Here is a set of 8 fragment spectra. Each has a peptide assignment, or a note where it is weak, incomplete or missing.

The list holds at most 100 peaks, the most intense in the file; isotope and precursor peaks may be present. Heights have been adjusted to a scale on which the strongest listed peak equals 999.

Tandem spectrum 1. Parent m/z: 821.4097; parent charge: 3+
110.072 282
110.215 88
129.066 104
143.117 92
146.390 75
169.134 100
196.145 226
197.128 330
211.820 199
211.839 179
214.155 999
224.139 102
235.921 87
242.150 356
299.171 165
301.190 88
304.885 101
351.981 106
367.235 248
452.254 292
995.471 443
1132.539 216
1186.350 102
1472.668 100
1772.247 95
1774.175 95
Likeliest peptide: QIGLGSSSGTIDTIHSTSATQSTGR
Certainty: tentative
Matched peaks: 110.072: imm. H | 214.155: a2 | 224.139: b2-H2O | 242.150: b2 | 299.171: b3 | 452.254: b5-NH3 | 995.471: y10 | 1132.539: y11

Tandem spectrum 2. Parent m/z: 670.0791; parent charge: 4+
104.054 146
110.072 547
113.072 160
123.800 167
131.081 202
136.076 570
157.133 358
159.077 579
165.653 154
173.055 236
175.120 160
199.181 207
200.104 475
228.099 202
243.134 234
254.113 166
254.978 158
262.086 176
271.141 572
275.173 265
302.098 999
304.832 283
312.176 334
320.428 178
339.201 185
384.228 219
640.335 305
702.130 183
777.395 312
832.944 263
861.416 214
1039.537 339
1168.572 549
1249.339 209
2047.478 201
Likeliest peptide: GTSTYDGM[Oxidation]ALAQAIIEYVHDHIGAK
Certainty: good
Molecular formula: C117H181N31O39S; Error: +0.7 ppm; Explained intensity: 57%; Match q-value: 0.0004
Matched peaks: 104.054: imm. M | 110.072: imm. H | 131.081: a2 | 136.076: imm. Y | 159.077: b2 | 173.055: int. DG | 200.104: int. AQ | 228.099: b3-H2O | 243.134: int. IE | 271.141: int. AQA | 275.173: y3 | 384.228: int. ALAQ | 640.335: y6 | 777.395: y7 | 832.944: y15²⁺ | 1039.537: y9 | 1168.572: y10

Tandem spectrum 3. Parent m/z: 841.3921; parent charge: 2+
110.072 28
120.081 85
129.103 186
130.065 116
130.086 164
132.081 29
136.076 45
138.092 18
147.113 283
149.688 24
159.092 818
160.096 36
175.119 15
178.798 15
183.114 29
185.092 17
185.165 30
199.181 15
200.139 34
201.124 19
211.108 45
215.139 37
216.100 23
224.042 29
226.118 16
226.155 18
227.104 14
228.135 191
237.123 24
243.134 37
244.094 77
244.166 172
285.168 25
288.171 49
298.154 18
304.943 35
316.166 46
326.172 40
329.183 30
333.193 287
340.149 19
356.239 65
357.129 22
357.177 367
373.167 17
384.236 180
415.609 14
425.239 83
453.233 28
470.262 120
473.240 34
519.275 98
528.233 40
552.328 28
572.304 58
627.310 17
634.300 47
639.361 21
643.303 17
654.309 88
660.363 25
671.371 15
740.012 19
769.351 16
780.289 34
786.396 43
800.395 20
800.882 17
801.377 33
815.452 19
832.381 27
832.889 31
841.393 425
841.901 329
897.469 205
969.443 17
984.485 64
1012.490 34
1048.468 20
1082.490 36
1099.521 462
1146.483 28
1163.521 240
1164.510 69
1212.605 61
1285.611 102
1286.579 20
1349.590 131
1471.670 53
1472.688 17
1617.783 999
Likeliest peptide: RQVPASM[Oxidation]FDDWWK
Certainty: firm
Molecular formula: C77H108N20O21S; Error: -1.3 ppm; Explained intensity: 51%; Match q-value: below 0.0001
Matched peaks: 120.081: imm. F | 129.103: y1-H2O | 130.086: y1-NH3 | 147.113: y1 | 159.092: imm. W | 160.096: imm. W iso1 | 285.168: b2 | 316.166: y2-NH3 | 333.193: y2 | 356.239: a3 | 384.236: b3 | 519.275: y3 | 552.328: b5 | 634.300: y4 | 639.361: b6 | 786.396: b7 | 832.381: parent-H2O²⁺ | 832.889: parent-NH3²⁺ | 841.393: parent²⁺ | 841.901: parent²⁺ iso1 | 1099.521: b10-CH4SO | 1146.483: b10-NH3 | 1163.521: b10 | 1349.590: b11 | 1471.670: b12-CH4SO

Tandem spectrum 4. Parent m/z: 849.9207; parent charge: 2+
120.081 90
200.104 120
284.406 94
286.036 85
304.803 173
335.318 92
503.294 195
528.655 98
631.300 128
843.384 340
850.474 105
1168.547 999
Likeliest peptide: AGAAFLPIDPDTPEER
Certainty: good
Molecular formula: C75H115N19O26; Error: +0.5 ppm; Explained intensity: 67%; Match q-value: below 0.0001
Matched peaks: 120.081: imm. F | 200.104: b3 | 631.300: y5 | 843.384: y7 | 1168.547: y10

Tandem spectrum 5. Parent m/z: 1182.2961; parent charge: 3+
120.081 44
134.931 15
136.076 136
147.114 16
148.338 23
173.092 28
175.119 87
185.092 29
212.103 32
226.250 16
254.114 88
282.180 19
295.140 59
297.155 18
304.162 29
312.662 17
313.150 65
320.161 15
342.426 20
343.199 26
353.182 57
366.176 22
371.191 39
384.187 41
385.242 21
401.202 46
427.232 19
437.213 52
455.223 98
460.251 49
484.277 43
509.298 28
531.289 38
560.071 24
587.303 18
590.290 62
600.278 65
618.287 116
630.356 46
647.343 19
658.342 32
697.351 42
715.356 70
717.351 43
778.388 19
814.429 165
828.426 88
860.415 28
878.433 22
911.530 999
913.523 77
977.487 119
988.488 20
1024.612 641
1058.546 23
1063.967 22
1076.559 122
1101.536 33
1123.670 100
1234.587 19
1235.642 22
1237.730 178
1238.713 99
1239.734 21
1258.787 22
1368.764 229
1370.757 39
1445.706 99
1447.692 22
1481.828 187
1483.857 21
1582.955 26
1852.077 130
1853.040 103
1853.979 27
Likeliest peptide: VTALDSAGVYVPGGTAAYPSSVLMNVIPALVAGVER
Certainty: firm
Molecular formula: C159H258N40O49S; Error: +0.5 ppm; Explained intensity: 64%; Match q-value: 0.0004
Matched peaks: 136.076: imm. Y | 173.092: int. TA | 175.119: y1 | 185.092: int. PS | 212.103: int. PGG | 282.180: int. IPA | 304.162: y2 | 313.150: int. PGGT | 320.161: int. GVY | 371.191: int. PSSV | 384.187: int. PGGTA | 385.242: b4 | 401.202: int. TALD | 455.223: int. PGGTAA | 460.251: y4 | 484.277: int. PSSVL | 531.289: y5 | 587.303: b6 | 630.356: y6 | 658.342: b7 | 697.351: b8-H2O | 715.356: b8 | 814.429: b9 | 911.530: y9 | 977.487: b10 | 1024.612: y10 | 1058.546: b11-H2O | 1076.559: b11 | 1123.670: y11 | 1237.730: y12 | 1368.764: y13

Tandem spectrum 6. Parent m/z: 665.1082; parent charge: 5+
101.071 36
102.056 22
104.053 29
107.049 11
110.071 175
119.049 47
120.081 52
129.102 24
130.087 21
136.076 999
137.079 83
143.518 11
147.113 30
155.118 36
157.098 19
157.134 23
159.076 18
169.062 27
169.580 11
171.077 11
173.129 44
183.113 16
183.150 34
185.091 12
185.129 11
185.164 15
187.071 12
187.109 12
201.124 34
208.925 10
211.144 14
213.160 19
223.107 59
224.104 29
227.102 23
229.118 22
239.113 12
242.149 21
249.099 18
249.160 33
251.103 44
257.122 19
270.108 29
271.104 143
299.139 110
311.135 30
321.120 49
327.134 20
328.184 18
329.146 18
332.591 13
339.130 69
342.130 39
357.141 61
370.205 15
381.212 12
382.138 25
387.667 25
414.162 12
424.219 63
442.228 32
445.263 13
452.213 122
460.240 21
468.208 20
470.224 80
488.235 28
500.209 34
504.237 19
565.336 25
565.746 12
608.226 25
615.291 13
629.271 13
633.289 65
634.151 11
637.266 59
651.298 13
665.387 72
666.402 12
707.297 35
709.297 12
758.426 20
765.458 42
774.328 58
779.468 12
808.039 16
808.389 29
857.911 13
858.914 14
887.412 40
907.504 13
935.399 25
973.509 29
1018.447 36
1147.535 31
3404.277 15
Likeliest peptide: EGTSIYYSPEDEHVLDVLQQMIHHTQHD
Certainty: good
Molecular formula: C144H213N39O50S; Error: +0.1 ppm; Explained intensity: 68%; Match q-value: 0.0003
Matched peaks: 101.071: imm. Q | 102.056: a1 | 104.053: imm. M | 110.071: imm. H | 136.076: imm. Y | 137.079: imm. Y iso1 | 157.098: int. SP-CO | 159.076: a2 | 169.062: b2-H2O | 173.129: int. SI-CO | 183.113: int. SI-H2O | 185.091: int. SP | 185.164: int. VL-CO | 187.071: b2 | 201.124: int. SI | 213.160: int. VL | 223.107: int. YS-CO | 227.102: int. PE | 229.118: int. LD | 239.113: int. HT | 242.149: int. LQ | 251.103: int. YS | 257.122: int. QQ | 270.108: b3-H2O | 271.104: y2 | 299.139: int. YY-CO | 327.134: int. YY | 328.184: int. VLD | 342.130: int. PED | 357.141: b4-H2O | 370.205: int. LQQ | 382.138: y3-NH3 | 387.667: y6²⁺ | 414.162: int. YYS | 460.240: a5 | 470.224: b5-H2O | 488.235: b5 | 500.209: y4 | 608.226: int. PEDEH | 629.271: y10-NH3²⁺ | 633.289: b6-H2O | 637.266: y5 | 651.298: b6 | 707.297: int. PEDEHV | 774.328: y6 | 857.911: y14²⁺ | 887.412: y7 | 1018.447: y8

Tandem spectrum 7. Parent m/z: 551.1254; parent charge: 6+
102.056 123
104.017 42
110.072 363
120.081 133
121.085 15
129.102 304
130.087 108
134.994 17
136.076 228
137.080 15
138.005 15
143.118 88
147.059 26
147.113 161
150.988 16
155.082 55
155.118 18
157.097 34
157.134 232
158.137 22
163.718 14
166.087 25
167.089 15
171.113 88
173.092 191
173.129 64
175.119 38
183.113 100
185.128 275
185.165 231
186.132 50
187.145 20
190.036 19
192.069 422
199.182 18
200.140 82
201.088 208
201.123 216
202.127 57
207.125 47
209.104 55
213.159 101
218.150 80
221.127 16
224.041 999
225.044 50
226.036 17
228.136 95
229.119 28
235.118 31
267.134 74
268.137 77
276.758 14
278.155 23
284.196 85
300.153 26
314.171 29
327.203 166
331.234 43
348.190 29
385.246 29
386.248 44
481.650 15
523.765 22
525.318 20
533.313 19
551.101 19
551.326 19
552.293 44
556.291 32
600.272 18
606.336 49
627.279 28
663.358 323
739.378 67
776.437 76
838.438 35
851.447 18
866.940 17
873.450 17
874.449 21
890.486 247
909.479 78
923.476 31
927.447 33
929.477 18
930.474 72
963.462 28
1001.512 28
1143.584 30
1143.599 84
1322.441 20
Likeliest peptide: IAEVAERENLDIIHAHYALPHAVC[+71.0371]AYLAK
Certainty: good
Matched peaks: 102.056: imm. E | 110.072: imm. H | 129.102: y1-H2O | 130.087: y1-NH3 | 136.076: imm. Y | 137.080: imm. Y iso1 | 147.113: y1 | 157.134: a2 | 158.137: a2 iso1 | 185.128: b2 | 186.132: b2 iso1 | 200.140: y2-H2O | 201.123: y2-NH3 | 202.127: y2-NH3 iso1 | 218.150: y2 | 300.153: int. AEV | 314.171: b3 | 331.234: y3 | 348.190: int. YAL | 739.378: y6 | 909.479: y8 | 1143.599: y10

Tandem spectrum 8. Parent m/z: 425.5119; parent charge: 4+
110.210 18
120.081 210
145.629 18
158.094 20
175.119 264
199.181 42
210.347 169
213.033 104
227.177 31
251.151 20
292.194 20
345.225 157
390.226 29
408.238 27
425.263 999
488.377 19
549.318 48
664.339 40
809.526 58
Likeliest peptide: SKKPAALIILDGFGLR
Certainty: good
Molecular formula: C79H135N21O20; Error: -0.4 ppm; Explained intensity: 38%; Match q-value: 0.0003
Matched peaks: 120.081: imm. F | 158.094: y1-NH3 | 175.119: y1 | 199.181: int. LI-CO | 227.177: int. LI | 345.225: y3 | 549.318: y5 | 664.339: y6 | 809.526: b8

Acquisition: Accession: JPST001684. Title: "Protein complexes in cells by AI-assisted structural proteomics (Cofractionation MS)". Sample from Bacillus subtilis subsp. subtilis str. 168. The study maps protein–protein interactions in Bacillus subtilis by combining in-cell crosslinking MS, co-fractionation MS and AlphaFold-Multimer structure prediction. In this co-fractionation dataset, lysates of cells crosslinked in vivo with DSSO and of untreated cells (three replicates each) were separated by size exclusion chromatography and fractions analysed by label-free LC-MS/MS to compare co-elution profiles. Protein cleavage by trypsin. The peptides were measured on Q Exactive.